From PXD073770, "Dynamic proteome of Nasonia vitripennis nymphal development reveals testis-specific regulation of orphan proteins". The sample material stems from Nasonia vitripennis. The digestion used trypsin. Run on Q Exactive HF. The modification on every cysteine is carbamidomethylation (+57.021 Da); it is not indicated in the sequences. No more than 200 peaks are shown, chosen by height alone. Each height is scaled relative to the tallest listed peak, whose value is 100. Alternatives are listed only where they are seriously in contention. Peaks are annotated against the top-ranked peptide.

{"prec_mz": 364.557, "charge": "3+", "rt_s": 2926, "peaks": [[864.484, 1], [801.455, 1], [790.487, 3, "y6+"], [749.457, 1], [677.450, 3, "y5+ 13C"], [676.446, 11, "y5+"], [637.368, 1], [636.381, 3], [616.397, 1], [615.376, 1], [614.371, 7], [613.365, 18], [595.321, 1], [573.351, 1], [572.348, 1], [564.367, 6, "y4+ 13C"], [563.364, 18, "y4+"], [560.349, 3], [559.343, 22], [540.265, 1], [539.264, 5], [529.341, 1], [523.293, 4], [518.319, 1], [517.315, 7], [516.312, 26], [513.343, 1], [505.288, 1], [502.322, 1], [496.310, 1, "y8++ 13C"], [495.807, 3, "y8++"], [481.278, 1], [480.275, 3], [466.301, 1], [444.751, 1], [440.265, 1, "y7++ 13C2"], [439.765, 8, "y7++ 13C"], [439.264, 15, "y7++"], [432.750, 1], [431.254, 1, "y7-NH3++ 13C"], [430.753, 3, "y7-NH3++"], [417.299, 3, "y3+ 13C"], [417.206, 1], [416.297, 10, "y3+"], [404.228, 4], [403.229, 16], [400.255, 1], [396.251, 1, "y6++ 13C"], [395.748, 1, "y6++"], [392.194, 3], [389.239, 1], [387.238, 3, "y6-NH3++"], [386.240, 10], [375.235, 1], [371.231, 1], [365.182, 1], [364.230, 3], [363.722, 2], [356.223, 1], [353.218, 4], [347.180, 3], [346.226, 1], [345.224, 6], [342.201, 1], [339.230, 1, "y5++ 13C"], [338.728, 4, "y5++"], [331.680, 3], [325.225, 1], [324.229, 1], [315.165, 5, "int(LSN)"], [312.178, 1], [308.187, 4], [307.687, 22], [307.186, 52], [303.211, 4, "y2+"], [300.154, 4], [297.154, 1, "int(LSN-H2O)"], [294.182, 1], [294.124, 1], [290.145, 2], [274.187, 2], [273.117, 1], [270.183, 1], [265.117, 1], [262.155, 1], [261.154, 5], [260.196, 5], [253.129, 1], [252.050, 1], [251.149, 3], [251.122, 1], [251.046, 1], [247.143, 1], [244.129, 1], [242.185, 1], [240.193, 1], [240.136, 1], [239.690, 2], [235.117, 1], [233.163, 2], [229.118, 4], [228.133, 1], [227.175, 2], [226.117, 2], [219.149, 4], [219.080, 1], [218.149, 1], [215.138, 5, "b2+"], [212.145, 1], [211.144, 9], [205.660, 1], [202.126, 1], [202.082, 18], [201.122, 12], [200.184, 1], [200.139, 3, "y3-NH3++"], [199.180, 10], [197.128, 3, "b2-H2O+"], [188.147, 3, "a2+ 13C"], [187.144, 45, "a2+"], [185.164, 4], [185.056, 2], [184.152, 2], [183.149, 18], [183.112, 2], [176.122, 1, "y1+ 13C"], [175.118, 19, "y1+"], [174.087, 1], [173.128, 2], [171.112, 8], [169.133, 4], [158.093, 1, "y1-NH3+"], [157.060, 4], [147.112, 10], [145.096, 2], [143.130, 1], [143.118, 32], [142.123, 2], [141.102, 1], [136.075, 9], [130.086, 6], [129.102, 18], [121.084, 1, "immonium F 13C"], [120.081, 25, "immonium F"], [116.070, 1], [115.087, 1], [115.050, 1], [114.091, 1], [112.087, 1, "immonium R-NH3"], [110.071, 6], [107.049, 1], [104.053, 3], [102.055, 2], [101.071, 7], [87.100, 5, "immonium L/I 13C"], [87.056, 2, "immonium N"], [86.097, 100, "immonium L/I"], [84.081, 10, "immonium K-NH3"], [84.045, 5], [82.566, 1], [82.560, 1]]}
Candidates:
1. TLSNLFLKR (prob. 0.99)
Chemical formula: C50H86N14O13
Monoisotopic mass: 1090.6499 Da
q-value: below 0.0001
From protein: Phosphoglucomutase-2 (100117450, A0A7M7LLI5)
Position in protein: 44-52
Protein's organism: Nasonia vitripennis
Measured neutral mass: 1090.649 Da
Order not fixed by the main ion series: none
Apparently also in the isolation window: LLDIIHPAAK, 3+, precursor 364.22. Ions: y1+ 147.112, y2+ 218.149, b2+ 227.175, b3+ 342.201, y4+ 386.240, y5+ 523.293, y6+ 636.381, y8+ 864.484